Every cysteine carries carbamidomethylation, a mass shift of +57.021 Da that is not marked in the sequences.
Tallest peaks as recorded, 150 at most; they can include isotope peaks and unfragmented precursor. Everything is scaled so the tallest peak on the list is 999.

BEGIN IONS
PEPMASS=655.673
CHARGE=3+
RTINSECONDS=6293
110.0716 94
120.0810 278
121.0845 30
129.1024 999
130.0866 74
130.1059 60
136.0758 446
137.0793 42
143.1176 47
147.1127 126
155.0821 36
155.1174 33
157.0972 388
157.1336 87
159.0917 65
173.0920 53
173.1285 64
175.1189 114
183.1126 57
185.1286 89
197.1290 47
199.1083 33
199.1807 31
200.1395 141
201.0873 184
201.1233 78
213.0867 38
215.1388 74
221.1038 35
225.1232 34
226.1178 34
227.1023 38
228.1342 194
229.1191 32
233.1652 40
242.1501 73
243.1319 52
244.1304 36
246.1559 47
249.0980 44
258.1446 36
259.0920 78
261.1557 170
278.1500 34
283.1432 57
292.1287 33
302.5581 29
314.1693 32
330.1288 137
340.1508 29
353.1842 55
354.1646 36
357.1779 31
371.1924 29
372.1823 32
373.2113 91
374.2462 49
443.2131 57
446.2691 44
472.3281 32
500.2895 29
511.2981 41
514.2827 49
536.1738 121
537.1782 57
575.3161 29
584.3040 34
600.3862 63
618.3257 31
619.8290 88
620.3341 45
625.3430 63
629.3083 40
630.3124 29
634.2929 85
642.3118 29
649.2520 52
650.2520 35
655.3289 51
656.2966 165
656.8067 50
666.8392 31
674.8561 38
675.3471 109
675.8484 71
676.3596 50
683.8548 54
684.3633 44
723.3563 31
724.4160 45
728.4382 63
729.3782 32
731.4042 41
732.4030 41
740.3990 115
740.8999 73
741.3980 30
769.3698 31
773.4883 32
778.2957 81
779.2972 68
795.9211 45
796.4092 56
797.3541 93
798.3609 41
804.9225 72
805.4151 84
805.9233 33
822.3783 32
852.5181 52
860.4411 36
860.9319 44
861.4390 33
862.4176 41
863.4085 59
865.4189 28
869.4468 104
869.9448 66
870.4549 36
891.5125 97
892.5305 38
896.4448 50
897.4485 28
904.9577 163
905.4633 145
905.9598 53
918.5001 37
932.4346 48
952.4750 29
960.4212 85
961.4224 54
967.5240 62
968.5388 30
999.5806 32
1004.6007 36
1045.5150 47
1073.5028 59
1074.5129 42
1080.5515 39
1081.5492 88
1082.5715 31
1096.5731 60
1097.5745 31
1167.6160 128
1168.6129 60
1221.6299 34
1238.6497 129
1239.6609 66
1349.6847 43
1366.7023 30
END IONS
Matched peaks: 147.1127 y1, 261.1557 y2, 374.2462 y3, 511.2981 y4, 625.3430 y5, 724.4160 y6, 967.5240 y8, 1096.5731 y9, 1167.6160 y10, 584.3040 y10²⁺, 1238.6497 y11, 619.8290 y11²⁺, 1366.7023 y12, 683.8548 y12²⁺, 740.3990 y13²⁺, 804.9225 y14²⁺, 904.9577 y16²⁺, 157.0972 b1, 228.1342 b2, 357.1779 b3, 869.4468 b8, 130.0866 y1-NH3, 244.1304 y2-NH3, 1221.6299 y11-NH3, 1349.6847 y12-NH3, 674.8561 y12-H2O²⁺, 675.3471 y12-NH3²⁺, 731.4042 y13-H2O²⁺, 795.9211 y14-H2O²⁺, 796.4092 y14-NH3²⁺, 860.4411 y15-H2O²⁺, 860.9319 y15-NH3²⁺, 896.4448 y16-NH3²⁺, 129.1024 a1, 200.1395 a2, 173.0920 int AE-CO, 201.0873 int AE, 215.1388 int EL-CO, 225.1232 int EL-H2O, 242.1501 int LQ, 243.1319 int EL, 259.0920 int EE, 330.1288 int AEE, 353.1842 int ELQ-H2O, 371.1924 int ELQ, 443.2131 int AEEL, 110.0716 immonium H, 130.1059 a1 isotope, 620.3341 y11²⁺ isotope, 675.8484 y12-NH3²⁺ isotope, 740.8999 y13²⁺ isotope, 741.3980 y13²⁺ 2nd isotope, 861.4390 y15-NH3²⁺ isotope, 870.4549 b8 isotope, 905.4633 y16²⁺ isotope, 905.9598 y16²⁺ 2nd isotope, 1097.5745 y9 isotope, 1168.6129 y10 isotope, 1239.6609 y11 isotope
Best hit: (+43.01)-IAEELQAAEDKVNHLNK
Certainty: probable, 85%
Modified residues: carbamylation on the N-terminus | Molecular formula: C83H137N25O30 | Cleavages seen: 15 of 16 | Species: Tenebrio molitor | Precursor neutral mass: 1963.997 Da | Residues whose order the peaks leave open: D10-K11

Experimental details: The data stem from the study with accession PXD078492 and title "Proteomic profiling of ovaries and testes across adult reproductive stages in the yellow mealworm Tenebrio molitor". Sample source (organism): Tenebrio molitor. Sample details: material: ovary; time: 1 days post-eclosion. Proteolysis: trypsin. How were the spectra acquired? On Q Exactive HF, using HCD.